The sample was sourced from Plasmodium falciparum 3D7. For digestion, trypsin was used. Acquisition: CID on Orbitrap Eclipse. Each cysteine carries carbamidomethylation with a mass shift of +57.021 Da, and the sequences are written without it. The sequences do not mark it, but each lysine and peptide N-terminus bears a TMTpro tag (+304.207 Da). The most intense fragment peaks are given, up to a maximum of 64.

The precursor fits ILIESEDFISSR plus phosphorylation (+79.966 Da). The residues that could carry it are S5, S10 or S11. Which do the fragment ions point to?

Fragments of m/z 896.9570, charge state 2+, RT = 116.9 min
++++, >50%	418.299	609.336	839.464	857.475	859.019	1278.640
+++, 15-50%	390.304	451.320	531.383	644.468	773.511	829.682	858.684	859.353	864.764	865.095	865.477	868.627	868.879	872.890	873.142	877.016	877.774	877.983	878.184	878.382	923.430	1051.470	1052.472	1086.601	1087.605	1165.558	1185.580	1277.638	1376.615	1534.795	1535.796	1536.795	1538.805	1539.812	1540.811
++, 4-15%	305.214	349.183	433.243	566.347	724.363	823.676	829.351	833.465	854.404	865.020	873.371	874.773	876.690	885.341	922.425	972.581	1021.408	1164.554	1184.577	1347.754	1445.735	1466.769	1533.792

With the modification at S5, the peptide reads ILIES[Phospho]EDFISSR. The ions y_5 at 609.336, y_6 at 724.363 and b_7 at 1184.577 fit S5 and not S10. Ion evidence (y_5 at 609.336, y_6 at 724.363 and b_7 at 1184.577) fits S5, not S11.

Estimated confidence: 99%
What each peak is: 349.18 is y_3; 609.34 is y_5; 724.36 is y_6; 418.30 is b_1; 531.38 is b_2; 644.47 is b_3; 773.51 is b_4; 1184.58 is b_7; 922.43 is y_8-H3PO4; 1051.47 is y_9-H3PO4; 1164.55 is y_10-H3PO4; 1277.64 is y_11-H3PO4; 1086.60 is b_7-H3PO4; 390.30 is a_1; 305.21 is tag ion; 1087.61 is b_7-H3PO4 13C